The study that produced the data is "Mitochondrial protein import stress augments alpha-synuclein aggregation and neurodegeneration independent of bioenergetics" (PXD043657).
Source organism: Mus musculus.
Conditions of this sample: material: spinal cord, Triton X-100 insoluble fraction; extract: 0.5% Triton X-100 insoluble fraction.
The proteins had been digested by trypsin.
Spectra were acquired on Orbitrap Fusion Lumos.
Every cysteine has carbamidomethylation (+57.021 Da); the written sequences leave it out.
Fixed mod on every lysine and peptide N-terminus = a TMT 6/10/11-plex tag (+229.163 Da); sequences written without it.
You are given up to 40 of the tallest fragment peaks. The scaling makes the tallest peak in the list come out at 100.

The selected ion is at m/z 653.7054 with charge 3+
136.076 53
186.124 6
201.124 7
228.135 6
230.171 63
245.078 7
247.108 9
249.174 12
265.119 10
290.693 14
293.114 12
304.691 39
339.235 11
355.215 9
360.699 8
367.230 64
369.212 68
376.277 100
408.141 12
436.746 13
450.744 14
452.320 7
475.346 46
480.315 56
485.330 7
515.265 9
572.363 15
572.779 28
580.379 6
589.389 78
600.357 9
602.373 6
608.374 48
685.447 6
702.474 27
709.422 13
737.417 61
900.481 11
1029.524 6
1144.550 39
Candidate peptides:
1. HLQEYQ[+0.9840]DLLNVK | secure
PTMs: deamidation on Q6
Formula: C83[13C]8H145N19[15N]2O26
Bonds covered: 11 of 11
Ions assigned:
y1	376.28
y3	589.39
b4^2+	369.21
b1	367.23
intact tag	230.17
b4	737.42
b2	480.32
imm. Y	136.08
b3	608.37
y2	475.35
b3^2+	304.69
b7	1144.55
b7^2+	572.78
y4	702.47
y3-NH3	572.36
b5^2+	450.74
a4	709.42
int(YQ[+0.9840]D)	408.14
int(EY)	293.11
a1	339.24
b5	900.48
int(EY-CO)	265.12
b6^2+	515.27
b4-NH3^2+	360.70
int(Q[+0.9840]D)	245.08
a2	452.32
y4-NH3	685.45
b6	1029.52
int(LN)	228.14
a3	580.38